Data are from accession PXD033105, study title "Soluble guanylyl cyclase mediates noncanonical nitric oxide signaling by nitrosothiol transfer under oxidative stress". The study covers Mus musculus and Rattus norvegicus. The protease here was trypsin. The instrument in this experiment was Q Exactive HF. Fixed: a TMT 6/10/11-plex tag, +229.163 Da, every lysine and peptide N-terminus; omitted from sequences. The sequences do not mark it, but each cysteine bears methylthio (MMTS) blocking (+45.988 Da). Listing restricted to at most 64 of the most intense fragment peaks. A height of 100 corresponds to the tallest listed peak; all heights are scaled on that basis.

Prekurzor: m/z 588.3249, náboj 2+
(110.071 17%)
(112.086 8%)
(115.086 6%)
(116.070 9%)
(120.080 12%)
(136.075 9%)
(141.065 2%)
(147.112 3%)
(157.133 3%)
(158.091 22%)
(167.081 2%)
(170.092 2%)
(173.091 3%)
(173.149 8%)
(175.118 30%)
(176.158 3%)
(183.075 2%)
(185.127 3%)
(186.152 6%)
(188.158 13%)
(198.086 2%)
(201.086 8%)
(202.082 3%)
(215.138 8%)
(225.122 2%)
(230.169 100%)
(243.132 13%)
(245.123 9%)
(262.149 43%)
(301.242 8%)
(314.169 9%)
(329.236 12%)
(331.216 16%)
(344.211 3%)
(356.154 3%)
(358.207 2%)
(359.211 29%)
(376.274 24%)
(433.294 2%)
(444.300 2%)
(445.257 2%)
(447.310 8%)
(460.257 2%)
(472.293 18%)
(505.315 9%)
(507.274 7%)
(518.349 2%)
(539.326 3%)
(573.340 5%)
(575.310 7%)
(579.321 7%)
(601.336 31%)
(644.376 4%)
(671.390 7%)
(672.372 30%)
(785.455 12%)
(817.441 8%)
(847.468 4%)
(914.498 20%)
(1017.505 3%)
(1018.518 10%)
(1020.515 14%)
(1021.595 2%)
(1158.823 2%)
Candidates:
1. ELEAIESR: confident, 99%
Modifications: only the fixed ones | Molecular formula: C47[13C]4H87N12[15N]O18 | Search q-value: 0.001 | Precursor neutral mass: 1174.635 Da | Residues whose order the peaks leave open: none
Fragment matches: Imm-R-NH3 (112.086); int AI-CO (157.133); y1-NH3 (158.091); int EA-CO (173.091); y1 (175.118); int EA-H2O (183.075); int AI (185.127); int EA (201.086); int LE-CO (215.138); int LE-H2O (225.122); tag ion (230.169); int LE (243.132); y2-NH3 (245.123); y2 (262.149); int LEA (314.169); a1 (331.216); b1 (359.211); a2 (444.300); b2 (472.293); a3 (573.340); y5 (575.310); p-H2O 2+ (579.321); b3 (601.336); a4 (644.376); b4 (672.372); b5 (785.455); y7 (817.441); b6 (914.498)